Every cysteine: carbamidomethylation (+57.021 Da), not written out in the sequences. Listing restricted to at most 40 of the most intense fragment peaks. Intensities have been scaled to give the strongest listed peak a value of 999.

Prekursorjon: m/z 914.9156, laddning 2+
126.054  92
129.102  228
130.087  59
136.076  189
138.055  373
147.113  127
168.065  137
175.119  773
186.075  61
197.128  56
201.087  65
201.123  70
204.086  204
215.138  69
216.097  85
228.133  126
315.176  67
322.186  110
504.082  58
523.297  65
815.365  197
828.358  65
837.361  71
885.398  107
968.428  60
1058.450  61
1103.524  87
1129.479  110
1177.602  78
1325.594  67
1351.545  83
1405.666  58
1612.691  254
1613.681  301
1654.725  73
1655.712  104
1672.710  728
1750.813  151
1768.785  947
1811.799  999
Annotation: 175.12: y1 +R; 201.09: b2 +AE; 1351.55: b10; 1654.73: b12 +FR; 136.08: imm. Y
Proposed sequence: AEEEWREYEEFRR (confidence 90%)
Modified residues: none
Molecular formula: C80H113N23O27
Theoretical neutral mass: 1827.8176 Da
Cleavages seen: 3 of 12
Residues the ladder does not order: A1-E2, E3-E10, F11-R12

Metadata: The sample was obtained from Schistosoma mansoni. Recorded for this sample: material: male posterior third (back end); time: adult, 45 days after mouse infection; sex: male. Digestion of the proteins employed trypsin.